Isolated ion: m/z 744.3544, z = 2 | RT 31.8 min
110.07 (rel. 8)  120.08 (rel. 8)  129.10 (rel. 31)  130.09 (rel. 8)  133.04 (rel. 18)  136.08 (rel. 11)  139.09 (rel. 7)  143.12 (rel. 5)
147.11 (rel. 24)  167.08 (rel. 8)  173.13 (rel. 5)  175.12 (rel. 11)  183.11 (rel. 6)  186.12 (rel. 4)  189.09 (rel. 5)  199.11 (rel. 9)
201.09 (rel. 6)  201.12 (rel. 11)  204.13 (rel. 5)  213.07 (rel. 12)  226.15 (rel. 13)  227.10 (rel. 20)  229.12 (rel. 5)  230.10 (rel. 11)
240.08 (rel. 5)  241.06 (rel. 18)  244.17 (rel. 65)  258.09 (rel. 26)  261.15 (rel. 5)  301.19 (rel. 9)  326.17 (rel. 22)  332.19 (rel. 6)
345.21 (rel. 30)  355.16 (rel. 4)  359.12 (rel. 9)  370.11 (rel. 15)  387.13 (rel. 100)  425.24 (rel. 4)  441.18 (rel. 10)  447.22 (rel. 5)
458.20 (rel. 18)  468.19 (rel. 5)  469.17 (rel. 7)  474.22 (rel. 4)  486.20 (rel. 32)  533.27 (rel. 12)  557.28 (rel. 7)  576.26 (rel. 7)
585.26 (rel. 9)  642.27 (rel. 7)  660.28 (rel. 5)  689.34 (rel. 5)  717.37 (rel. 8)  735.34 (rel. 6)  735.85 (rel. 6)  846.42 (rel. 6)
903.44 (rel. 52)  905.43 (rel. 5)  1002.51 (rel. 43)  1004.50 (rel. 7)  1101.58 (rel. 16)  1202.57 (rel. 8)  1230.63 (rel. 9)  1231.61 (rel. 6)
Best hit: C[Carbamidomethyl]PEVVGED[Carbamidomethyl]SITPK
How sure: 65%
Lower-ranked matches: C[Carbamidomethyl]PEVVGE[Carbamidomethyl]DSITPK (confidence 5%)
These differ only in where the modification sits.
Precursor neutral mass: 1486.694 Da
Assigned peaks under the best match:
110.07 (rel. 8) [?]  120.08 (rel. 8) [?]  129.10 (rel. 31) [y1-18]  130.09 (rel. 8) [y1-17]  133.04 (rel. 18) [a1]  136.08 (rel. 11) [?]  139.09 (rel. 7) [?]  143.12 (rel. 5) [?]
147.11 (rel. 24) [y1]  167.08 (rel. 8) [?]  173.13 (rel. 5) [int SI-28]  175.12 (rel. 11) [?]  183.11 (rel. 6) [int SI-18]  186.12 (rel. 4) [?]  189.09 (rel. 5) [?]  199.11 (rel. 9) [int TP]
201.09 (rel. 6) [?]  201.12 (rel. 11) [int SI]  204.13 (rel. 5) [?]  213.07 (rel. 12) [?]  226.15 (rel. 13) [y2-18]  227.10 (rel. 20) [int PE]  229.12 (rel. 5) [int EV]  230.10 (rel. 11) [a2]
240.08 (rel. 5) [b2-18]  241.06 (rel. 18) [?]  244.17 (rel. 65) [y2]  258.09 (rel. 26) [b2]  261.15 (rel. 5) [?]  301.19 (rel. 9) [?]  326.17 (rel. 22) [int PEV]  332.19 (rel. 6) [?]
345.21 (rel. 30) [y3]  355.16 (rel. 4) [?]  359.12 (rel. 9) [int GED[Carbamidomethyl]]  370.11 (rel. 15) [?]  387.13 (rel. 100) [b3]  425.24 (rel. 4) [int PEVV]  441.18 (rel. 10) [?]  447.22 (rel. 5) [?]
458.20 (rel. 18) [a4]  468.19 (rel. 5) [b4-18]  469.17 (rel. 7) [?]  474.22 (rel. 4) [int D[Carbamidomethyl]SIT]  486.20 (rel. 32) [b4]  533.27 (rel. 12) [?]  557.28 (rel. 7) [a5]  576.26 (rel. 7) [?]
585.26 (rel. 9) [b5]  642.27 (rel. 7) [?]  660.28 (rel. 5) [?]  689.34 (rel. 5) [?]  717.37 (rel. 8) [y6]  735.34 (rel. 6) [p-18^2]  735.85 (rel. 6) [?]  846.42 (rel. 6) [y7]
903.44 (rel. 52) [y8]  905.43 (rel. 5) [?]  1002.51 (rel. 43) [y9]  1004.50 (rel. 7) [?]  1101.58 (rel. 16) [y10]  1202.57 (rel. 8) [?]  1230.63 (rel. 9) [y11]  1231.61 (rel. 6) [?]

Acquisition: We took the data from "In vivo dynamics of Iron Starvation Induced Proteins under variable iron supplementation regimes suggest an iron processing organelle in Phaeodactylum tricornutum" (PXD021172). The sample analysed here came from Phaeodactylum tricornutum. Experimental condition: material: cells. The protease used was trypsin. Acquired on Q Exactive Plus.